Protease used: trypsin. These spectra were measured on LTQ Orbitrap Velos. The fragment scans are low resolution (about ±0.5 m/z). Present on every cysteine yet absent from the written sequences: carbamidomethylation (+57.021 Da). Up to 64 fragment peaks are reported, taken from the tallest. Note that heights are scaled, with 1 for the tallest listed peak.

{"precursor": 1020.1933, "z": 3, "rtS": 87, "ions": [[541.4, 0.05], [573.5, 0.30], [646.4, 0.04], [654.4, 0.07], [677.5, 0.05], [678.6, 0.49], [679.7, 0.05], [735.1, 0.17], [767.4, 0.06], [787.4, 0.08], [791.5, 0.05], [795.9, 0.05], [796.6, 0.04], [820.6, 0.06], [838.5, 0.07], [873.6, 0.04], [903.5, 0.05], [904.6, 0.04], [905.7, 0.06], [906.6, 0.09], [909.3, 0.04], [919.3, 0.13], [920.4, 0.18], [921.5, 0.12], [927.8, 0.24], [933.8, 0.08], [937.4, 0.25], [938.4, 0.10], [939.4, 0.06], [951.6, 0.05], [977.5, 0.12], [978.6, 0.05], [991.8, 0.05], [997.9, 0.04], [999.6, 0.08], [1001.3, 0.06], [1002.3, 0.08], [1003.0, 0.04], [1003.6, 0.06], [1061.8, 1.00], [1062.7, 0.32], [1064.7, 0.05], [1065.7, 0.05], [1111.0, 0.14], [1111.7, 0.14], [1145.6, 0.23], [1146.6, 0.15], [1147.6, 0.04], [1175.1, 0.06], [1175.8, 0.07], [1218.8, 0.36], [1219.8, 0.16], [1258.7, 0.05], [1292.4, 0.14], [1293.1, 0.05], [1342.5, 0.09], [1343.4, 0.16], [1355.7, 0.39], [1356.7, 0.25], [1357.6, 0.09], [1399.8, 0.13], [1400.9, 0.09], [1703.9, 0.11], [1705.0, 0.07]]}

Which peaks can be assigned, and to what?
y5+: 646.4
y8+: 977.5
y10+: 1145.6
y10++: 573.5
y11+: 1258.7
y12+: 1355.7
y12++: 678.6
y13++: 735.1
y14++: 791.5
y19++: 1061.8
y20++: 1111.0
y21++: 1175.1
y22++: 1218.8
y23++: 1292.4
y24++: 1342.5
y25++: 1399.8
b7+: 838.5
b8+: 937.4
b14++: 795.9
b15+: 1703.9
b8-H2O+: 919.3
b8-NH3+: 920.4
b8-NH3+ 13C: 921.5
b8+ 13C: 938.4
y8+ 13C: 978.6
y10+ 13C: 1146.6
y12+ 13C: 1356.7
b15+ 13C: 1705.0

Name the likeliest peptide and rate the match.
FINTM(ox)SQVPTITQLLPLPASEDDDLKR
Probability: 0.99